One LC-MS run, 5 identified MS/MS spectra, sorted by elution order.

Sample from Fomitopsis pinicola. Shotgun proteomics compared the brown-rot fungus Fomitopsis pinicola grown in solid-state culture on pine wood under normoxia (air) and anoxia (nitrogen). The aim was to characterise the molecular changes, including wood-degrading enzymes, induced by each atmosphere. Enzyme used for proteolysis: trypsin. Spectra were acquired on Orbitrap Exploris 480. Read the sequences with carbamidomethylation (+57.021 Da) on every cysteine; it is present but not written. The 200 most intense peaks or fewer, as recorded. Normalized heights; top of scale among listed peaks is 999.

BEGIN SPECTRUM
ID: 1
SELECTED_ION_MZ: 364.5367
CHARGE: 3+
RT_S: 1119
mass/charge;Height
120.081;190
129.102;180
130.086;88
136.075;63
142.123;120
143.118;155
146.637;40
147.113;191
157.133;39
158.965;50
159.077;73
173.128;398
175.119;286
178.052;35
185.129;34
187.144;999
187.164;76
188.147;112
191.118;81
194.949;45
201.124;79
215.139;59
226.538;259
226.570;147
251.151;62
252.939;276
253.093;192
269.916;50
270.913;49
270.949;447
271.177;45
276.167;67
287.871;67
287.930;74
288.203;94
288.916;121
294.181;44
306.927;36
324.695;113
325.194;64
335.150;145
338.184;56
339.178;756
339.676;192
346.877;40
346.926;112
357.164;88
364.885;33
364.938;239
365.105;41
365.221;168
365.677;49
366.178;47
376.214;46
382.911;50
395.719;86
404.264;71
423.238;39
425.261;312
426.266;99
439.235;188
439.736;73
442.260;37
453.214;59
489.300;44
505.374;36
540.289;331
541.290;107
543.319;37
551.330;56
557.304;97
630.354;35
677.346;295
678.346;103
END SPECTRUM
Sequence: TISIHDHLR (99%)
Fragment assignments: internal IS-CO at 173.128, y1 at 175.119, a2 at 187.144, a2 iso1 at 188.147, internal IS at 201.124, b2 at 215.139, internal IH at 251.151, internal HD at 253.093, y2-NH3 at 271.177, y2 at 288.203, internal SIH at 338.184, y5++ at 339.178, y5++ iso1 at 339.676, internal IHD at 366.178, y6++ at 395.719, y3 at 425.261, y3 iso1 at 426.266, y7++ at 439.235, y7++ iso1 at 439.736, y4 at 540.289, y4 iso1 at 541.290, y5 at 677.346, y5 iso1 at 678.346

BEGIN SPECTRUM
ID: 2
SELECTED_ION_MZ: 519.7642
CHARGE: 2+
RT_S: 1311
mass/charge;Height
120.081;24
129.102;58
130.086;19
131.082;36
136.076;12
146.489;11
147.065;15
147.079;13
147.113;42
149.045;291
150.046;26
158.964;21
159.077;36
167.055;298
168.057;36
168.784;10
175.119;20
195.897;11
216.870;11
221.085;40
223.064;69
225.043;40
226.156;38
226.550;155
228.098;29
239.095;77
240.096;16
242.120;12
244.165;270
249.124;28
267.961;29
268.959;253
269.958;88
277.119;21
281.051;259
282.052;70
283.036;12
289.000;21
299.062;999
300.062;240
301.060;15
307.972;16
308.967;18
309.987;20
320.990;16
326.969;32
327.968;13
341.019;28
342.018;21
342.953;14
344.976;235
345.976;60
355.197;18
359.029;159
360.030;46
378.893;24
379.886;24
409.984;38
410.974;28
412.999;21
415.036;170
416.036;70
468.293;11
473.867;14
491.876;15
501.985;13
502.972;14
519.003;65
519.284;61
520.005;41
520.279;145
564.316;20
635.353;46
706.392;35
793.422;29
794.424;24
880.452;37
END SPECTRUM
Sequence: ASSVSVDAFR (90%)
Fragment assignments: F immonium at 120.081, a2 at 131.082, b2 at 159.077, y1 at 175.119, b3-H2O at 228.098, y7 at 793.422, y7 iso1 at 794.424, y8 at 880.452

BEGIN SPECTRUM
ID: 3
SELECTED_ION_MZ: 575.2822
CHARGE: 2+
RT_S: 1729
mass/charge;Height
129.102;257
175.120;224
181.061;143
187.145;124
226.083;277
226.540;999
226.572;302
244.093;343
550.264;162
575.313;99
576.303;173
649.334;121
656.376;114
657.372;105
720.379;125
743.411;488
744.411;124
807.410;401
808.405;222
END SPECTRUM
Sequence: ENVSAVM[+15.9949]IDR (99%)
Fragment assignments: y1 at 175.120, b2-H2O at 226.083, b2 at 244.093, y4 at 550.264, y5 at 649.334, y6-CH4SO at 656.376, y6 at 720.379, y7-CH4SO at 743.411, y7-CH4SO iso1 at 744.411, y7 at 807.410

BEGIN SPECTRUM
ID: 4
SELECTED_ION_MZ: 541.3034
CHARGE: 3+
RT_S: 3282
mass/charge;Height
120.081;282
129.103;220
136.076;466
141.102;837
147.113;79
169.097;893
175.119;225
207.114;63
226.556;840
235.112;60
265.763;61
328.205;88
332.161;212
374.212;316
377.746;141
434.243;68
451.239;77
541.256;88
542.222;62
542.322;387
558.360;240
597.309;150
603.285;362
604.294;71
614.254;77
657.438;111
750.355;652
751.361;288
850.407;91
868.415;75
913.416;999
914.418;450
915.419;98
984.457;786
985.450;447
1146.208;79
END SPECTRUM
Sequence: KFGTYVDGPVAAGLVK (90%)
Fragment assignments: F immonium at 120.081, y1-H2O at 129.103, Y immonium at 136.076, y1 at 147.113, y8++ at 377.746, b4 at 434.243, y6 at 558.360, b5 at 597.309, y7 at 657.438, b8-H2O at 850.407, b8 at 868.415

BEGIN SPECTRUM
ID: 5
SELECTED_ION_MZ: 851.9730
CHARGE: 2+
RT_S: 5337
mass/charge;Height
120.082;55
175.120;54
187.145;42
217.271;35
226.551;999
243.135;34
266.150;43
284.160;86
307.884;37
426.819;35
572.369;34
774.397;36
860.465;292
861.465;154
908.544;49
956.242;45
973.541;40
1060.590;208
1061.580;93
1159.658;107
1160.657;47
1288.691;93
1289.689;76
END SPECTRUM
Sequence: LSTIEVSLPSWTITR (90%)
Fragment assignments: y1 at 175.120, b3-H2O at 284.160, y7 at 860.465, y7 iso1 at 861.465, y8 at 973.541, y9 at 1060.590, y10 at 1159.658, y10 iso1 at 1160.657, y11 at 1288.691, y11 iso1 at 1289.689